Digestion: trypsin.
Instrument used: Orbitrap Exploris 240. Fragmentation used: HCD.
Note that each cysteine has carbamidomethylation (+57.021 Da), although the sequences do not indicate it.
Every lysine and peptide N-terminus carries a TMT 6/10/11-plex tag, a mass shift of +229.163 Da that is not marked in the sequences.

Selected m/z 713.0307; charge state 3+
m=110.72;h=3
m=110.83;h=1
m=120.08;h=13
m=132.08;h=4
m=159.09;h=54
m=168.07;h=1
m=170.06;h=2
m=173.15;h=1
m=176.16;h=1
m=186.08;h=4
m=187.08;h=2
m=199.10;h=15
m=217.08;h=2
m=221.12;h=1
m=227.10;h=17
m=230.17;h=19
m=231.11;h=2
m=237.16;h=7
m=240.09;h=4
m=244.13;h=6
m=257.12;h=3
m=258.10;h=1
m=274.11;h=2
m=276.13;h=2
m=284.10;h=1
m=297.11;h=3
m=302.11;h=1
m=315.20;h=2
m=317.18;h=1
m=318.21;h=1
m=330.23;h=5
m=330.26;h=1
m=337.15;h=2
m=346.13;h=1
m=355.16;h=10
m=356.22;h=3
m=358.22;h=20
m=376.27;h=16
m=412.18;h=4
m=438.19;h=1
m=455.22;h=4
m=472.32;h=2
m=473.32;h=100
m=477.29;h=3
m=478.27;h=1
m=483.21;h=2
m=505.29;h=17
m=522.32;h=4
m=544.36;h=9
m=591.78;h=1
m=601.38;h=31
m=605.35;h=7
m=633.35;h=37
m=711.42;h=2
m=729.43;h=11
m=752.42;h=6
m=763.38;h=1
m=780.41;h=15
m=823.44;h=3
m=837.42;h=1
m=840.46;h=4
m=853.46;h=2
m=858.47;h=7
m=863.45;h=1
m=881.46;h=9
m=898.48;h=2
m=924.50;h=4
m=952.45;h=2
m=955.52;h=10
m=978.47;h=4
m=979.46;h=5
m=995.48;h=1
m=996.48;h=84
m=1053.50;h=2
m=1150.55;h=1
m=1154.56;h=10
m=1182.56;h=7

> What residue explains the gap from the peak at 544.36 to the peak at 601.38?
Gap of 57.02 observed, consistent with residue mass 57.02 for glycine (G).

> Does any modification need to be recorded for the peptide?
The answer is no.

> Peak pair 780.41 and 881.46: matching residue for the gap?
The separation is 101.05, consistent with threonine (T) at residue mass 101.05.

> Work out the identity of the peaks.
| m/z | ion |
|---|---|
| 120.08 | F immonium |
| 159.09 | W immonium |
| 186.08 | int(QG) |
| 199.10 | int(PE-CO) |
| 217.08 | int(TD) |
| 227.10 | int(PE) |
| 230.17 | cleaved tag |
| 237.16 | y2++ |
| 240.09 | int(EQ-H2O) |
| 257.12 | int(QGA) |
| 258.10 | int(EQ) |
| 274.11 | int(DW-CO) |
| 276.13 | int(FQ) |
| 302.11 | int(DW) |
| 330.23 | a1 |
| 337.15 | int(PEQ-H2O) |
| 355.16 | int(PEQ) |
| 358.22 | b1 |
| 376.27 | y1 |
| 412.18 | int(PEQG) |
| 473.32 | y2 |
| 477.29 | a2 |
| 478.27 | y7++ |
| 483.21 | int(PEQGA) |
| 505.29 | b2 |
| 544.36 | y3 |
| 601.38 | y4 |
| 605.35 | a3 |
| 633.35 | b3 |
| 729.43 | y5 |
| 752.42 | a4 |
| 763.38 | b4-NH3 |
| 780.41 | b4 |
| 840.46 | y6-H2O |
| 853.46 | a5 |
| 858.47 | y6 |
| 863.45 | b5-H2O |
| 881.46 | b5 |
| 955.52 | y7 |
| 978.47 | b6-H2O |
| 979.46 | b6-NH3 |
| 996.48 | b6 |
| 1154.56 | a7 |
| 1182.56 | b7 |

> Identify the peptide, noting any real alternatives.
QFQFTDWPEQGAPK - confident

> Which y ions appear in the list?
y1, y2, y3, y4, y5, y6 and y7.

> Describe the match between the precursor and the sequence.
The mass error is -16.0 ppm, as the calculated m/z is 713.0421.

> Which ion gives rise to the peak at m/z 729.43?
m/z 729.43 is due to y5, that is, the last 5 residues (QGAPK), charge 1+.